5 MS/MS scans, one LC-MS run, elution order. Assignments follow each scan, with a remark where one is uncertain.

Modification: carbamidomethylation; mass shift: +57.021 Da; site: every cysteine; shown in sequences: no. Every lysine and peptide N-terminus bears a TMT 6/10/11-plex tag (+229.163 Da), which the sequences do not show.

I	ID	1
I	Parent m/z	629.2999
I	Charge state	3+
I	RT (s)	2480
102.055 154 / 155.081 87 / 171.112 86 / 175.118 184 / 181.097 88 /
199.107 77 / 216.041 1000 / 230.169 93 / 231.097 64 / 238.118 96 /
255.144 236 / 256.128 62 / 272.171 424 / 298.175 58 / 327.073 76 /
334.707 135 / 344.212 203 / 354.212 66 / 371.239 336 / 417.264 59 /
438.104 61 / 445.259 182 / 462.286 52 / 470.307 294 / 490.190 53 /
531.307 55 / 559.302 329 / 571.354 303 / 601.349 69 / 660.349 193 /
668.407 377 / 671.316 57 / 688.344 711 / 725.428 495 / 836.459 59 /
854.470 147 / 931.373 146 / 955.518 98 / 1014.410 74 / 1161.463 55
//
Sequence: no confident match

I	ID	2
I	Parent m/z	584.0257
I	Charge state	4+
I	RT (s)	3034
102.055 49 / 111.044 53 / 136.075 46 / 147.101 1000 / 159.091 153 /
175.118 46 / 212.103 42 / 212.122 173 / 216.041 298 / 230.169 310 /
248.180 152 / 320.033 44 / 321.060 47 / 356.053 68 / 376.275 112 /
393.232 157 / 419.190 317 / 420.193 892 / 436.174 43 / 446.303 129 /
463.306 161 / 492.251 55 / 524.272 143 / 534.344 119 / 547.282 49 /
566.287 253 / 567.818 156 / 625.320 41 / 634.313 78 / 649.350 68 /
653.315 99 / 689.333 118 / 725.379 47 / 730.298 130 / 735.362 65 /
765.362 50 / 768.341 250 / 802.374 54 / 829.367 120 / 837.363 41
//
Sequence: YMEDSTY[Phospho]Y[Phospho]KASK
Confidence: low, 50%
Also possible: YMEDS[Phospho]TYY[Phospho]KASK (very low, 35%); YMEDST[Phospho]YY[Phospho]KASK (very low, 10%)
The peaks do not settle the modification site.
Ions assigned (top candidate): 102.055 imm. E, 136.075 imm. Y, 216.041 imm. Y(ph), 230.169 tag ion, 376.275 y1, 393.232 b1, 446.303 y4(2+), 463.306 y2, 524.272 b2, 534.344 y3, 567.818 y5(2+), 625.320 a3, 653.315 b3, 689.333 y6(2+), 768.341 b4, 837.363 b5-H2O

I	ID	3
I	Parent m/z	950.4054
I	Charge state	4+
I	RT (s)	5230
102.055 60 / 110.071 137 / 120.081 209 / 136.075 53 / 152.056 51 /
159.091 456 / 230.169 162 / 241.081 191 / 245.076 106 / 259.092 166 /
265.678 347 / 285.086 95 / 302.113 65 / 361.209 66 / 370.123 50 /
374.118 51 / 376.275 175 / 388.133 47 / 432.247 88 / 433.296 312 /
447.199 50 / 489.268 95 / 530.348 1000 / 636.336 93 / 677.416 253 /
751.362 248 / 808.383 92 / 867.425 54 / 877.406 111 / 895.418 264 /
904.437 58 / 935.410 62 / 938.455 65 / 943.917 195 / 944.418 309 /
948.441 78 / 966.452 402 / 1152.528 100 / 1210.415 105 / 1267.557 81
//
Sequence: MAGFDGSAWDEEEEEPPDHQYY[Phospho]NDFPGK
Confidence: low, 50%
Also possible: MAGFDGSAWDEEEEEPPDHQY[Phospho]YNDFPGK (low, 50%)
The peaks do not settle the modification site.
Ions assigned (top candidate): 102.055 imm. E, 110.071 imm. H, 120.081 imm. F, 136.075 imm. Y, 159.091 imm. W, 230.169 tag ion, 241.081 EE-H2O internal, 245.076 DE internal, 259.092 EE internal, 265.678 y3(2+), 302.113 WD internal, 361.209 b1, 370.123 EEE-H2O internal, 374.118 DEE internal, 376.275 y1, 388.133 EEE internal, 432.247 b2, 433.296 y2, 447.199 PPDH internal, 489.268 b3, 530.348 y3, 636.336 b4, 677.416 y4, 751.362 b5, 808.383 b6, 867.425 a7, 877.406 b7-H2O, 895.418 b7, 935.410 y13-NH3(2+), 938.455 a8, 943.917 y13(2+), 944.418 y13(2+) M+1, 948.441 b8-H2O, 966.452 b8, 1152.528 b9, 1267.557 b10

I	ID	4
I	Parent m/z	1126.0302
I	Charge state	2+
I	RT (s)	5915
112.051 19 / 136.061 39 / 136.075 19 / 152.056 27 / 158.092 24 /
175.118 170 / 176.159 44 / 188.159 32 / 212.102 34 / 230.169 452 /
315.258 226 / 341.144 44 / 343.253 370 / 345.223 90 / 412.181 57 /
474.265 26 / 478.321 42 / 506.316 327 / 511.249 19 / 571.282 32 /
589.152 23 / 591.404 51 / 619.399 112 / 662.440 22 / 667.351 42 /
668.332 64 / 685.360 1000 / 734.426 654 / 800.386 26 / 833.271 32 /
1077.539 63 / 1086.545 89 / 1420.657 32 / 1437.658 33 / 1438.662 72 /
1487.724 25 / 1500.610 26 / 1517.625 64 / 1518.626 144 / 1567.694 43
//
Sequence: IYIDPFTY[Phospho]EDPNEAVR
Confidence: fairly high, 95%
Also possible: IYIDPFT[Phospho]YEDPNEAVR (very low, 5%)
The peaks do not settle the modification site.
Ions assigned (top candidate): 136.075 imm. Y, 158.092 y1-NH3, 175.118 y1, 212.102 PN internal, 230.169 tag ion, 315.258 a1, 341.144 PNE internal, 343.253 b1, 345.223 y3, 412.181 PNEA internal, 474.265 y4, 478.321 a2, 506.316 b2, 511.249 PNEAV internal, 571.282 y5-NH3, 589.152 TY[Phospho]ED internal, 591.404 a3, 619.399 b3, 667.351 y6-H2O, 668.332 y6-NH3, 685.360 y6, 734.426 b4, 800.386 y7, 833.271 PFTY[Phospho]ED internal, 1500.610 y12-NH3, 1517.625 y12

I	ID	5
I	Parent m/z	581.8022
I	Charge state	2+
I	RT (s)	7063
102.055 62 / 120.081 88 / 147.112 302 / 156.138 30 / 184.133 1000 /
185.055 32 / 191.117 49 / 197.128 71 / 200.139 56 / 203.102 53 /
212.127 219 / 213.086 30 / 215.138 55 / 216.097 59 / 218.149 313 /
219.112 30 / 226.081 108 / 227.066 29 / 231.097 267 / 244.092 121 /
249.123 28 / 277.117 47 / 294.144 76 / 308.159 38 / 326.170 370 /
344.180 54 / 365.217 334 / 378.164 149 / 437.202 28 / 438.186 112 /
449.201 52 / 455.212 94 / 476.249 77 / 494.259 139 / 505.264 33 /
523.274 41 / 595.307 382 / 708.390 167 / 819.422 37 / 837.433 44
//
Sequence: no confident match

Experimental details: Taxon: Homo sapiens. Recorded for this sample: strain: patient-derived xenograft line GBM12; material: glioblastoma xenograft tumour tissue; health: glioblastoma; method: TMT5plex labelling. Proteolytic enzyme: trypsin. Precursor fragmentation: HCD.